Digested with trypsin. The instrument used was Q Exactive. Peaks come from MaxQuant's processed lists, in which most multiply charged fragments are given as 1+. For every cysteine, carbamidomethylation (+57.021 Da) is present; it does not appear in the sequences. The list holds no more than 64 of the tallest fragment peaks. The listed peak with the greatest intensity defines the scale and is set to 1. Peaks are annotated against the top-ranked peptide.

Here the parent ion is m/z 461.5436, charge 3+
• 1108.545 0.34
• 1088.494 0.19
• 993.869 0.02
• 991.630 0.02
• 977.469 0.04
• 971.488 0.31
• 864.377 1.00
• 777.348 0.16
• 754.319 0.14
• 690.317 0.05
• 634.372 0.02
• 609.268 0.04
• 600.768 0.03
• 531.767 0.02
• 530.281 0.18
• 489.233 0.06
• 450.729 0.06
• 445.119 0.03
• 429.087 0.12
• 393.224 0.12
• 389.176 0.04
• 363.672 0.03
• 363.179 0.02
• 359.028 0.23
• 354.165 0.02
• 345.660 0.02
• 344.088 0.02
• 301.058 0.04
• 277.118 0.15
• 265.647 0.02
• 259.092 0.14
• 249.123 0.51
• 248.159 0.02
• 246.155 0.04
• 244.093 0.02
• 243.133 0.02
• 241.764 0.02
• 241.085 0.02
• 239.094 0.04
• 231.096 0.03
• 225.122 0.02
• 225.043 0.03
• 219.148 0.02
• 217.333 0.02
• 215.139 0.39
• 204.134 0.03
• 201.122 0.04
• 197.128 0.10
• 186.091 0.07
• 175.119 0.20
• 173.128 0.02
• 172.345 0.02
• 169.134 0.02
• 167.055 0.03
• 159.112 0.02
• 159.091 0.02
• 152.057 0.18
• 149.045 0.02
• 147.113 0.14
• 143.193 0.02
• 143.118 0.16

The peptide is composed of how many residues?
Peptide length = 11 residues.

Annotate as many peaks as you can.
y1 +R 175.119
y2 +A 246.155
y3 +F 393.224
y4 +H 530.281
y4^2 265.647
y5 +C 690.317
y5^2 345.660
y6 +S 777.348
y6^2 389.176
y7 +S 864.377
y8 +I 977.469
y8^2 489.233
b2 +FE 277.118
y9-H2O 1088.494
y10-H2O^2 609.268
a2 249.123
internal IS-CO 173.128
internal IS 201.122
internal EI-CO 215.139
internal EI-H2O 225.122
internal EE-CO 231.096
internal EI 243.133
internal EE 259.092

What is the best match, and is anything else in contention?
FEEISSCHFAR - 0.99

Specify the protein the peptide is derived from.
FACT complex subunit SSRP1-A (hmg-4, P41848), residues 371 to 381; the same sequence is also encoded elsewhere (other genes: 1).

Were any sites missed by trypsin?
No, none.